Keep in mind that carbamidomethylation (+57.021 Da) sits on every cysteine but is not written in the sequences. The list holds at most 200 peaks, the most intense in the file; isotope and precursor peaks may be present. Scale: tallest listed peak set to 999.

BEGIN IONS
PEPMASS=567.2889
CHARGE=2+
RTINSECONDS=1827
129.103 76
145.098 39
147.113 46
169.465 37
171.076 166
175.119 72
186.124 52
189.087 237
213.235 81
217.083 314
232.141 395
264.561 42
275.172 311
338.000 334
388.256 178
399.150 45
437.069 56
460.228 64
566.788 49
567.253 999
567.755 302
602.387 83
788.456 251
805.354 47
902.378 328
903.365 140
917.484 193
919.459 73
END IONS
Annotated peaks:
y1-18	129.103
y1	147.113
a2	189.087
b2	217.083
y3	275.172
y4	388.256
y6	602.387
y8	788.456
Candidate: TDEGETIIGAK (0.99)
Modifications: none
Chemical formula: C47H80N12O20
Monoisotopic mass: 1132.5612 Da
Precursor mass error: +1.8 ppm
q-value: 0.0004
Protein: LPS export ABC transporter permease LptG (BruAb1_0705, Q57E54)

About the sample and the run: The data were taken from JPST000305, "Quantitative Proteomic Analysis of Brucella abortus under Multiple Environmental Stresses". Sample source (organism): Brucella abortus. Sample conditions: strain: 104-M; material: cells. Digestion of the proteins employed trypsin. Instrument = Q Exactive.